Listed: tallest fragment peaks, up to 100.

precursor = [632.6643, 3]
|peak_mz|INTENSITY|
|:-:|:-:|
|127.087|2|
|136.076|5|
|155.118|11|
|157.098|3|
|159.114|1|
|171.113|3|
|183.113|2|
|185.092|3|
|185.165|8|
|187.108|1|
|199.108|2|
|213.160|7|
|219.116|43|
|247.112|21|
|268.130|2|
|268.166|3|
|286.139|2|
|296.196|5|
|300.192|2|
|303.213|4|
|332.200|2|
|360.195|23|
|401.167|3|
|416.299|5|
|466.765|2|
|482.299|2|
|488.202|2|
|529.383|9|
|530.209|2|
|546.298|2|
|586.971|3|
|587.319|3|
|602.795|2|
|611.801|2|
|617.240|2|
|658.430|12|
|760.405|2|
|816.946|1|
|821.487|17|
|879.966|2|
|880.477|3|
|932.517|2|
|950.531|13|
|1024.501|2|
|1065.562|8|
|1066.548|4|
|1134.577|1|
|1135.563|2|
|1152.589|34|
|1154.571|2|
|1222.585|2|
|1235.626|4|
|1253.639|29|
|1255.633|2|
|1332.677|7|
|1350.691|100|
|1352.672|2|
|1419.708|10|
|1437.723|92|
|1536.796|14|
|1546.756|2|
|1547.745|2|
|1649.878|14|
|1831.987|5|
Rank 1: M[+15.9949]VLVSPTSDEYELLRK - 99%
Mods: oxidation on M1; Formula: C83H138N20O28S; Precursor mass error: +0.0 ppm; Backbone bonds with an ion: 13 of 15; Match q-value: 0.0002; Organism: Trichoplusia ni; Precursor neutral mass: 1894.971 Da; Residues the ladder does not order: M1-V2, R15-K16
Annotated peaks:
136.076  imm Y
157.098  internal SP-CO
159.114  internal VS-CO
171.113  internal PT-CO
183.113  b2-CH4SO
185.092  internal SP
185.165  internal VL-CO
187.108  internal VS
199.108  internal PT
213.160  internal VL
219.116  a2
247.112  b2
268.130  internal SPT-H2O
286.139  internal SPT
296.196  b3-CH4SO
300.192  internal LVS
303.213  y2
332.200  a3
360.195  b3
401.167  internal PTSD
416.299  y3
466.765  y7-H2O^2
482.299  b5-CH4SO
529.383  y4
530.209  internal PTSDE
546.298  b5
658.430  y5
821.487  y6
932.517  y7-H2O
950.531  y7
1065.562  y8
1134.577  y9-H2O
1135.563  y9-NH3
1152.589  y9
1235.626  y10-H2O
1253.639  y10
1332.677  y11-H2O
1350.691  y11
1419.708  y12-H2O
1437.723  y12
1536.796  y13
1649.878  y14

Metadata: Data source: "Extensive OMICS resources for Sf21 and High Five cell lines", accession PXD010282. Species listed for the study: Spodoptera frugiperda and Trichoplusia ni. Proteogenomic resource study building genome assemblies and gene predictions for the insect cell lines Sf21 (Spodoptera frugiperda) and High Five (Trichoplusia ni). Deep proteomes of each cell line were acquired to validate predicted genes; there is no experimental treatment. Experimental condition: strain: High Five; material: cells; extract: tryptic peptides, high pH reversed-phase prefractionated; method: MaxQuant Andromeda peak list, HCD FTMS. Proteins were subjected to digestion with trypsin. These are deconvoluted peaks, so an ion of higher charge, the precursor included, can appear at its 1+ m/z.